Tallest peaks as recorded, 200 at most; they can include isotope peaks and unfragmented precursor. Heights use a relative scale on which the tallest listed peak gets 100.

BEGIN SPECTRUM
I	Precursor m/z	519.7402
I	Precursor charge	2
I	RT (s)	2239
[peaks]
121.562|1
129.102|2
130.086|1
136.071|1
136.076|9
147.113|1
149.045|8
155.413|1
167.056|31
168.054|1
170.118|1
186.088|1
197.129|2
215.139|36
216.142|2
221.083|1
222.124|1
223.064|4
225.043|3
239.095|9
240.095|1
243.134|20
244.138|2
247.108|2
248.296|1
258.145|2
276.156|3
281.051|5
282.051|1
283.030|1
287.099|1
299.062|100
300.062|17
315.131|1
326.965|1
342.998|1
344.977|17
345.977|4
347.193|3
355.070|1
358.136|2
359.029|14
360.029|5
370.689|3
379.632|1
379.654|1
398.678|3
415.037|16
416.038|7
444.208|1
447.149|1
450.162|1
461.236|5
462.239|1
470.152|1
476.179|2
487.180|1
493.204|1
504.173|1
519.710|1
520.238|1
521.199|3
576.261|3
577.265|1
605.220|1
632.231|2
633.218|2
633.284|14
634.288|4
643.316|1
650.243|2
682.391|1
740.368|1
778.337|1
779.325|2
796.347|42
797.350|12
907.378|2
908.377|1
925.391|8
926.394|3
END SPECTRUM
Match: LEYGDNAEK - 99%
Calculated monoisotopic mass: 1037.4666 Da
Precursor mass error: -0.7 ppm
Share of listed intensity explained: 40%
Cleavages seen: 8 of 8
Peaks accounted for: 147.113 y1, 276.156 y2, 347.193 y3, 461.236 y4, 576.261 y5, 633.284 y6, 796.347 y7, 398.678 y7 2+, 925.391 y8, 243.134 b2, 129.102 y1-H2O, 130.086 y1-NH3, 258.145 y2-H2O, 444.208 y4-NH3, 778.337 y7-H2O, 779.325 y7-NH3, 907.378 y8-H2O, 215.139 a2, 186.088 int(NA), 287.099 int(GDN), 315.131 int(NAE), 358.136 int(GDNA), 450.162 int(YGDN), 136.076 immonium Y, 216.142 a2 M+1, 244.138 b2 M+1, 462.239 y4 M+1, 577.265 y5 M+1, 634.288 y6 M+1, 797.350 y7 M+1, 908.377 y8-H2O M+1, 926.394 y8 M+1

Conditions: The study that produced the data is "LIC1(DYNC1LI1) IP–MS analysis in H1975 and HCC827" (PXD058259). Derived from Homo sapiens. Experimental condition: strain: HCC827; material: cell lysate immunoprecipitate; extract: anti-V5 immunoprecipitation, in-gel digest. Proteins were proteolysed with trypsin. Which fragmentation method? HCD.